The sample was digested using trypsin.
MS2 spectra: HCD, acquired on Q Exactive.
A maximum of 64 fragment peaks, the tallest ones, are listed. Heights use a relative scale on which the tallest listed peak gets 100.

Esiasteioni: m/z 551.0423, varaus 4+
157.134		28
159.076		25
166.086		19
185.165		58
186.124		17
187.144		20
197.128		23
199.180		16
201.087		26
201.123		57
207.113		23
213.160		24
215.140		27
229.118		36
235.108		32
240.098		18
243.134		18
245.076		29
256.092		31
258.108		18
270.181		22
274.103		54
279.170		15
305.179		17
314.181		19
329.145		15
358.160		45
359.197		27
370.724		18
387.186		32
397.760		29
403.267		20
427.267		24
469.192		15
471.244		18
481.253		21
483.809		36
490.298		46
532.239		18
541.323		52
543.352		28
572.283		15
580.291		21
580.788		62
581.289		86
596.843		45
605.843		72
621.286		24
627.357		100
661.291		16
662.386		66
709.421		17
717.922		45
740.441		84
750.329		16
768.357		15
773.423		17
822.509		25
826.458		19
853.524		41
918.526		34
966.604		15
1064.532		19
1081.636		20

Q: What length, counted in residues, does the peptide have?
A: Peptide length = 20 residues.

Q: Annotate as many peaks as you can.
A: 403.267: y4 | 490.298: y5 | 627.357: y6 | 314.181: y6^2 | 740.441: y7 | 370.724: y7^2 | 853.524: y8 | 427.267: y8^2 | 966.604: y9 | 483.809: y9^2 | 1081.636: y10 | 541.323: y10^2 | 605.843: y11^2 | 662.386: y12^2 | 826.458: y15^2 | 159.076: b2 | 274.103: b3 | 387.186: b4 | 621.286: b6 | 750.329: b7 | 305.179: y6-H2O^2 | 596.843: y11-H2O^2 | 256.092: b3-H2O | 532.239: b5-H2O | 186.124: internal GK | 201.087: internal AE | 201.123: internal DL-CO | 207.113: internal YA-CO | 215.140: internal LE-CO | 229.118: internal DL | 235.108: internal YA | 240.098: internal EQ-H2O | 243.134: internal LE | 245.076: internal ED | 258.108: internal EQ | 329.145: internal AEQ | 358.160: internal LED | 471.244: internal LEDL

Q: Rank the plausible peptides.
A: ASDLYAEQLEDLLIHSAGKK (confidence 99%)

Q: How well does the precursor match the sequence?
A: The deviation from the calculated m/z of 551.0417 is +1.1 ppm.

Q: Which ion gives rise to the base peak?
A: It is y6 at m/z 627.357: the last 6 residues (HSAGKK), charge 1+.

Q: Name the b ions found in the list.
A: b2, b3, b4, b6 and b7.

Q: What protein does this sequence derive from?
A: Alanine--glyoxylate aminotransferase 2, mitochondrial (NEMVEDRAFT_v1g214753, A7SMZ4), residues 214 to 233.